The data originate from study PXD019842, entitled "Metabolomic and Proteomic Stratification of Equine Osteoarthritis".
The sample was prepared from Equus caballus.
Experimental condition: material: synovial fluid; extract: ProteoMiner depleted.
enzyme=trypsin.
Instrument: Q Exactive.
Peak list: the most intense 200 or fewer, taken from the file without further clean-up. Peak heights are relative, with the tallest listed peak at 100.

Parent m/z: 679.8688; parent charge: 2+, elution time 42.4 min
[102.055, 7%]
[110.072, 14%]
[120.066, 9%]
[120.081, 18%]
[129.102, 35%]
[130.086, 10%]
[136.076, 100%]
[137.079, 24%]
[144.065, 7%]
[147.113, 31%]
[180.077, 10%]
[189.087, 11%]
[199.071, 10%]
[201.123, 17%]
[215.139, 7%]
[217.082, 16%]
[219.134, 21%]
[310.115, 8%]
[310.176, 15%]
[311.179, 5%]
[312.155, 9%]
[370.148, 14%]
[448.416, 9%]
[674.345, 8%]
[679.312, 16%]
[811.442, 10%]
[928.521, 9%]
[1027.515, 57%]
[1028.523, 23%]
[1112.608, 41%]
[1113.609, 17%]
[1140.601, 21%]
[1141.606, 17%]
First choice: DTLTSRPAQGIVT [0.99]
Monoisotopic mass: 1357.7201 Da; Share of listed intensity explained: 47%; Bond coverage: 6 of 12; Protein: Fibronectin (FN1, Q28377); Protein's organism: Equus caballus; Precursor neutral mass: 1357.723 Da; Residues whose order the peaks leave open: D1-T2, L3-T4, S5-R6, P7-G10
Fragment assignments:
y(1)-H2O 102.055
y(1) 120.066
a(2) 189.087
b(2)-H2O 199.071
y(2)-H2O 201.123
b(2) 217.082
y(2) 219.134
b(3)-H2O 312.155
b(6) 674.345
y(9) 928.521
b(10) 1027.515
b(10) isotope 1028.523
a(11) 1112.608
a(11) isotope 1113.609
b(11) 1140.601
b(11) isotope 1141.606